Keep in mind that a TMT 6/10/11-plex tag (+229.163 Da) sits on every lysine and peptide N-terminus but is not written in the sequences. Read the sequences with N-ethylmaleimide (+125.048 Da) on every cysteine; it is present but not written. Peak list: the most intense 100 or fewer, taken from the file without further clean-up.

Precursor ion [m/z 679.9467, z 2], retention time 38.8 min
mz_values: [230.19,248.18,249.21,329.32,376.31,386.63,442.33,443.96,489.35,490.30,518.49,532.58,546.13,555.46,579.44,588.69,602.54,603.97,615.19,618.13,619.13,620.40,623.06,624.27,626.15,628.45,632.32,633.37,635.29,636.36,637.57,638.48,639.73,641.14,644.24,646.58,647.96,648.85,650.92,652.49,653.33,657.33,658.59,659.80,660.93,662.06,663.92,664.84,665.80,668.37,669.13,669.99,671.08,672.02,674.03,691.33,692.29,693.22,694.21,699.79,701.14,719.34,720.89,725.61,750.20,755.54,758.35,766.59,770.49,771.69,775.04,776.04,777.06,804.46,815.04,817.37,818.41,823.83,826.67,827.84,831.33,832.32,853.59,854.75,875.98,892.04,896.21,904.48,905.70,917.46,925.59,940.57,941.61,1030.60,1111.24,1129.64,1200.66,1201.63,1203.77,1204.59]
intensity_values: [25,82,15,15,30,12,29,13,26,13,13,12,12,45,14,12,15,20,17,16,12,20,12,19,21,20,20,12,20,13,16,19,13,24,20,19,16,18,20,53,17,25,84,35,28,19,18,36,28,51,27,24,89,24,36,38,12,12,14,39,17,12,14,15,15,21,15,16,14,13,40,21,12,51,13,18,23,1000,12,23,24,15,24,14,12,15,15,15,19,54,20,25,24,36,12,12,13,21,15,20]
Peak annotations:
precursor-H2O++	671.08
y6+	917.46
b4+	668.37
y5+	804.46
b3+	555.46
y4+	691.33
y7+	1030.60
y1+	376.31
b2+	442.33
b5+	755.54
y4+ isotope	692.29
Leading candidate: VLIISNNK (90%)
Modifications: only the fixed ones
Formula: C56[13C]8H113N13[15N]2O16
Monoisotopic mass: 1357.8699 Da
Precursor mass error: +6.6 ppm
Intensity explained: 14%
Cleavages seen: 6 of 7
Neutral mass: 1357.879 Da

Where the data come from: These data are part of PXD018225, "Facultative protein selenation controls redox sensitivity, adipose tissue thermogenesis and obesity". This sample is of Mus musculus origin. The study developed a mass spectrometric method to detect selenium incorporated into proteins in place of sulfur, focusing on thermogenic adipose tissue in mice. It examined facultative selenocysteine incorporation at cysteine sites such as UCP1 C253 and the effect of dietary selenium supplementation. Digested with trypsin. Fragmentation was carried out by CID, with LTQ Orbitrap Velos as the instrument. MS2 resolution: low (0.5 m/z tolerance).